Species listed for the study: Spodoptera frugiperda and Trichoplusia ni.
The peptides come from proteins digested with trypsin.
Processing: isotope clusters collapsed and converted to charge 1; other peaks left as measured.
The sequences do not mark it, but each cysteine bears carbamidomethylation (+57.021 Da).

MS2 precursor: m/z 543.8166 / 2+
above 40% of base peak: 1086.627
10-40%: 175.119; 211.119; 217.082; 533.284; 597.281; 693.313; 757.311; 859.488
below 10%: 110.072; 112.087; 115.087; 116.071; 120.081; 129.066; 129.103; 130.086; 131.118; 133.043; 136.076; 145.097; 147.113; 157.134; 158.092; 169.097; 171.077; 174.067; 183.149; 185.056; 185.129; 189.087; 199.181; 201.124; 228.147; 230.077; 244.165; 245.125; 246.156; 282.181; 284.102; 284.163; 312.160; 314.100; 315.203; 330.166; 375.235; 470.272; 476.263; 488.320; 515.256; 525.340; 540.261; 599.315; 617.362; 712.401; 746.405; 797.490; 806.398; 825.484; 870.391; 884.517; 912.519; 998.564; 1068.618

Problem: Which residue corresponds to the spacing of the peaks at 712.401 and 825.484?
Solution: Peak-to-peak difference 113.083; matches leucine or isoleucine (L/I), residue mass 113.084.

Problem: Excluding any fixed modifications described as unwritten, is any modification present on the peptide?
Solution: No.

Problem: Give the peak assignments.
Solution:
* 175.12 = y1 +R
* 375.24 = y3 +LS
* 488.32 = y4 +I
* 617.36 = y5 +E
* 746.41 = y6 +E
* 859.49 = y7 +L
* 228.15 = b2 +AR
* 470.27 = b4 +LE
* 599.32 = b5 +E
* 712.40 = b6 +I
* 825.48 = b7 +L
* 912.52 = b8 +S
* 158.09 = y1-NH3
* 245.13 = y2-NH3
* 998.56 = y8-NH3
* 211.12 = b2-NH3
* 797.49 = a7
* 884.52 = a8
* 1086.63 = p
* 112.09 = imm. R-NH3

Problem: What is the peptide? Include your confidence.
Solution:
- ARLEEILSR: 99%

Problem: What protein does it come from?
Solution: SFRICE_019474 (Tsg101, A0A1V0JHU5, Spodoptera frugiperda), residues 284 to 292.

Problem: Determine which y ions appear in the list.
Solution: y1, y3, y4, y5, y6 and y7.